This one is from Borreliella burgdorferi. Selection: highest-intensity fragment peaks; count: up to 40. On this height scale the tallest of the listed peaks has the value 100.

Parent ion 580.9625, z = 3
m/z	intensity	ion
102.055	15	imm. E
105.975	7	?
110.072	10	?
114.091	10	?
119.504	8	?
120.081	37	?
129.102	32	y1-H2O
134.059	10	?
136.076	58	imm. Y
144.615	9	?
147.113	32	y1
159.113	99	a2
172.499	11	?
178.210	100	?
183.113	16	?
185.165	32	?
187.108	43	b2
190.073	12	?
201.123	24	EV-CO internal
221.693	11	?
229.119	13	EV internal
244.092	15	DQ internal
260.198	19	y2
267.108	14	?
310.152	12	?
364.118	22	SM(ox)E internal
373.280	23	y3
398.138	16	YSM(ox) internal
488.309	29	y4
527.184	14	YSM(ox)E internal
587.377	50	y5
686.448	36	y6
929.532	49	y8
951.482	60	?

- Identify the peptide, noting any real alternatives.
  SVYSM(ox)EVDQVVDLLK
ID confidence: confident, 99%

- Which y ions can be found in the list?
  y1, y2, y3, y4, y5, y6 and y8.

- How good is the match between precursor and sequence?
  The mass error is +0.3 ppm, as the calculated m/z is 580.9623.

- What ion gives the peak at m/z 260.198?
  m/z 260.198 corresponds to y2, i.e. the last 2 residues (LK), charge 1+.

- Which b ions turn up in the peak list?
  b2.